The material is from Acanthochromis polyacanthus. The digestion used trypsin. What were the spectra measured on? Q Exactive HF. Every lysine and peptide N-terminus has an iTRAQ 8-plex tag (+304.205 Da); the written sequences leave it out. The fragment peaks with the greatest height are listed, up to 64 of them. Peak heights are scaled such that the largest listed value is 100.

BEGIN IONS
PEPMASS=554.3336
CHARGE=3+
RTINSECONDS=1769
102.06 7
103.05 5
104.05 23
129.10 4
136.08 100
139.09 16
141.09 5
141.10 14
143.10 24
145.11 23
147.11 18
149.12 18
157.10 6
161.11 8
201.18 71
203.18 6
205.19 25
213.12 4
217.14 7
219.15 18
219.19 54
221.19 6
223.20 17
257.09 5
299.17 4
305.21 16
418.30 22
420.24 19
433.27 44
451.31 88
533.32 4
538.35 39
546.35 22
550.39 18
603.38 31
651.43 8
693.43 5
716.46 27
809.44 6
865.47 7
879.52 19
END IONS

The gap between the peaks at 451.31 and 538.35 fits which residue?
The difference is 87.04, which corresponds to serine (S), residue mass 87.03.

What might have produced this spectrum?
IGQLYMISK (confident)

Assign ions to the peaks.
451.31 y1 +K; 538.35 y2 +S; 651.43 y3 +I; 418.30 b1 +I; 603.38 b3 +GQ; 716.46 b4 +L; 879.52 b5 +Y; 299.17 int GQL; 104.05 immonium M; 136.08 immonium Y; 305.21 tag ion

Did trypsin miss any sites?
No site was missed.